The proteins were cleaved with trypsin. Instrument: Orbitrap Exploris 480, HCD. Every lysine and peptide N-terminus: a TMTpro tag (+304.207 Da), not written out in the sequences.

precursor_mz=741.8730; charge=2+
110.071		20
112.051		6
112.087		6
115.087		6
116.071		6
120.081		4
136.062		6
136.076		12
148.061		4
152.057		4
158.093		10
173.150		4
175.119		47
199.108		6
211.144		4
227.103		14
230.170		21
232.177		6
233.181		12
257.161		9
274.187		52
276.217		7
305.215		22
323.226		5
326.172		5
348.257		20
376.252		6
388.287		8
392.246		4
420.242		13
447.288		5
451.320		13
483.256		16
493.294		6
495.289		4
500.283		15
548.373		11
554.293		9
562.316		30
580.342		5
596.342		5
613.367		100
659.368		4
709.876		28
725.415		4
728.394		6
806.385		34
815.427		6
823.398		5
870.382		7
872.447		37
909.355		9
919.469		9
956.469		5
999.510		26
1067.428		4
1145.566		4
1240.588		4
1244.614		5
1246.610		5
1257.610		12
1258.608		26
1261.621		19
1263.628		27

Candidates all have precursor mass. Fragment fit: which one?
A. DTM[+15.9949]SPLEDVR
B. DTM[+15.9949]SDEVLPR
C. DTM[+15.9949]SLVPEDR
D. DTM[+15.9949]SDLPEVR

D. b and y ions matched to peaks: 5 for A, 6 for B, 4 for C and 8 for D.

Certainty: high, 99%
Fragment matches:
y1	175.119
y2	274.187
y4	500.283
y5	613.367
y6	728.394
y7	815.427
b1	420.242
b5	870.382
y1-NH3	158.093
y2-NH3	257.161
y4-NH3	483.256
y5-NH3	596.342
y9-CH4SO	999.510
b5-CH4SO	806.385
b6-CH4SO	919.469
b8-CH4SO	1145.566
a1	392.246
a2	493.294
p-CH4SO++	709.876
int. DLP	326.172
Imm-R-NH3	112.087
whole tag	305.215